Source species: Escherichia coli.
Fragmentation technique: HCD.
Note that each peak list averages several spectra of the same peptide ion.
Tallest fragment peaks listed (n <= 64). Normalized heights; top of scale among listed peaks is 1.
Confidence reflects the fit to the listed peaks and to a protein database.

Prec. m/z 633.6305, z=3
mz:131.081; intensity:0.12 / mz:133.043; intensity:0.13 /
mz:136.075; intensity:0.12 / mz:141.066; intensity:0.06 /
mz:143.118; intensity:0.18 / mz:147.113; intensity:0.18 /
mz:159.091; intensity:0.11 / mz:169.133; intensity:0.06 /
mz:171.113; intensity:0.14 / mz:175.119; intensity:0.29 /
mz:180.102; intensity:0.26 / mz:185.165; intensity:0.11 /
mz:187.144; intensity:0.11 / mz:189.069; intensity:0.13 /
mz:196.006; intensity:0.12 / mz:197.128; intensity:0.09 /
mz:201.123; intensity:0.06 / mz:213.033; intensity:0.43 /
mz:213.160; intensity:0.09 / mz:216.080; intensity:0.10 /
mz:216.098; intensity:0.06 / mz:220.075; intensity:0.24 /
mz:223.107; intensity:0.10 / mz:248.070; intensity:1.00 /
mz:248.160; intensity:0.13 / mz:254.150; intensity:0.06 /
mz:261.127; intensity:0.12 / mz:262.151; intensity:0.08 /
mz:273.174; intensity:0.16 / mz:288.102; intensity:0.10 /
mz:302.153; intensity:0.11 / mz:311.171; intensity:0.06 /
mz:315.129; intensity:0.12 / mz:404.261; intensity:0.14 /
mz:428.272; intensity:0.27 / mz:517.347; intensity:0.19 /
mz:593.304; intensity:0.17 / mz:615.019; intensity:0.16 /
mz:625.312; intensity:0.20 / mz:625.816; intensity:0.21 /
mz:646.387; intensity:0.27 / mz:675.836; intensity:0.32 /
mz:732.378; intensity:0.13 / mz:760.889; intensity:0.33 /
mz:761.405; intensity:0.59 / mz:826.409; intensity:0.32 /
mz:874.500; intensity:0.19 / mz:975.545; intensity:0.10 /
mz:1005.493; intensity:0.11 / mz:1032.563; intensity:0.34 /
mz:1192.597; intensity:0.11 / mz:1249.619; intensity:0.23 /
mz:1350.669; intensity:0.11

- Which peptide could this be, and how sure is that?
  SC[Carbamidomethyl]MGLTGC[Carbamidomethyl]GTIDELRTK
Est. probability: 99%

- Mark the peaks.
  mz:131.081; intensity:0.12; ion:unknown / mz:133.043; intensity:0.13; ion:imm. C(cam) /
mz:136.075; intensity:0.12; ion:unknown / mz:141.066; intensity:0.06; ion:unknown /
mz:143.118; intensity:0.18; ion:int. GL-CO / mz:147.113; intensity:0.18; ion:y1+ /
mz:159.091; intensity:0.11; ion:unknown / mz:169.133; intensity:0.06; ion:unknown /
mz:171.113; intensity:0.14; ion:int. GL / mz:175.119; intensity:0.29; ion:unknown /
mz:180.102; intensity:0.26; ion:unknown / mz:185.165; intensity:0.11; ion:unknown /
mz:187.144; intensity:0.11; ion:unknown / mz:189.069; intensity:0.13; ion:int. MG /
mz:196.006; intensity:0.12; ion:unknown / mz:197.128; intensity:0.09; ion:unknown /
mz:201.123; intensity:0.06; ion:unknown / mz:213.033; intensity:0.43; ion:unknown /
mz:213.160; intensity:0.09; ion:unknown / mz:216.080; intensity:0.10; ion:unknown /
mz:216.098; intensity:0.06; ion:unknown / mz:220.075; intensity:0.24; ion:a2+ /
mz:223.107; intensity:0.10; ion:unknown / mz:248.070; intensity:1.00; ion:b2+ /
mz:248.160; intensity:0.13; ion:y2+ / mz:254.150; intensity:0.06; ion:unknown /
mz:261.127; intensity:0.12; ion:unknown / mz:262.151; intensity:0.08; ion:unknown /
mz:273.174; intensity:0.16; ion:unknown / mz:288.102; intensity:0.10; ion:unknown /
mz:302.153; intensity:0.11; ion:int. MGL / mz:311.171; intensity:0.06; ion:unknown /
mz:315.129; intensity:0.12; ion:unknown / mz:404.261; intensity:0.14; ion:y3+ /
mz:428.272; intensity:0.27; ion:unknown / mz:517.347; intensity:0.19; ion:y4+ /
mz:593.304; intensity:0.17; ion:unknown / mz:615.019; intensity:0.16; ion:unknown /
mz:625.312; intensity:0.20; ion:y11++ / mz:625.816; intensity:0.21; ion:y11++ 13C /
mz:646.387; intensity:0.27; ion:y5+ / mz:675.836; intensity:0.32; ion:y12++ /
mz:732.378; intensity:0.13; ion:y13++ / mz:760.889; intensity:0.33; ion:y14++ /
mz:761.405; intensity:0.59; ion:unknown / mz:826.409; intensity:0.32; ion:y15++ /
mz:874.500; intensity:0.19; ion:y7+ / mz:975.545; intensity:0.10; ion:y8+ /
mz:1005.493; intensity:0.11; ion:unknown / mz:1032.563; intensity:0.34; ion:y9+ /
mz:1192.597; intensity:0.11; ion:y10+ / mz:1249.619; intensity:0.23; ion:y11+ /
mz:1350.669; intensity:0.11; ion:y12+

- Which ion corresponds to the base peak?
  At m/z 248.070: b2+, corresponding to the first 2 residues (SC), charge 1+.

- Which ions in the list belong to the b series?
  b2.